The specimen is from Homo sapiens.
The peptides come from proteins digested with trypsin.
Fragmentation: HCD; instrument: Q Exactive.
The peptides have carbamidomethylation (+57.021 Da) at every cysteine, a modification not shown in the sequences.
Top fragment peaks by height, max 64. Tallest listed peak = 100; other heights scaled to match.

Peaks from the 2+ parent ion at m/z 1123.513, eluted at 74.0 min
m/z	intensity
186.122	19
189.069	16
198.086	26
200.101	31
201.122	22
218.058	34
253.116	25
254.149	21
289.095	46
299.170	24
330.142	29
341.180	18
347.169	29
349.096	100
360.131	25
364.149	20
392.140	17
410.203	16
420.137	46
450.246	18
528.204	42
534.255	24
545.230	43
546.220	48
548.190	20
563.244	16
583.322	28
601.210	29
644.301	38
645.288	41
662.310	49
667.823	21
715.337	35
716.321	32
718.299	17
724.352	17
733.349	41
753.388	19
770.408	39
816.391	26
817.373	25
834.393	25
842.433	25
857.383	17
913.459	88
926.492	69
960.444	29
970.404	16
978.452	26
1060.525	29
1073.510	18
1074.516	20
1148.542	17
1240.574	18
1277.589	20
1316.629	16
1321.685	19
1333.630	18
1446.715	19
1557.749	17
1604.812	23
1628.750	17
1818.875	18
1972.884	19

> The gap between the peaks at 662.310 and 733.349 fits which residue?
Difference 71.039, in line with alanine (A) (residue mass 71.037).

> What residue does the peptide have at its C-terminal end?
Y, that is, tyrosine.

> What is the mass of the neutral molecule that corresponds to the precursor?
2245.011 Da, i.e. (m/z − 1.00728) × 2.

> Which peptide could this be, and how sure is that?
QAFTDVATGSLGQGLGAACGMAY (prob. 99%)

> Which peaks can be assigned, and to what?
189.07,internal GM
200.10,b2
201.12,internal SL
218.06,internal CG
253.12,y2
289.10,internal ACG
299.17,internal LGQ
330.14,b3-NH3
347.17,b3
349.10,internal CGM
360.13,internal GAAC
364.15,internal FTD
420.14,internal ACGM
545.23,b5-H2O
546.22,b5-NH3
563.24,b5
601.21,y5
644.30,b6-H2O
645.29,b6-NH3
662.31,b6
715.34,b7-H2O
716.32,b7-NH3
733.35,b7
816.39,b8-H2O
817.37,b8-NH3
834.39,b8
960.44,b10-H2O
970.40,y10
978.45,b10
1073.51,b11-H2O
1074.52,b11-H2O 13C
1148.54,b12
1333.63,b14
1446.72,b15
1557.75,b17-NH3

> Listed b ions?
b2, b3, b5, b6, b7, b8, b10, b12, b14 and b15.

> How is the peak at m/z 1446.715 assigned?
m/z 1446.715, ion b15, the first 15 residues (QAFTDVATGSLGQGL), charge 1+.

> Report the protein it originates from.
Transketolase (TKT, P29401), residues 115 to 137.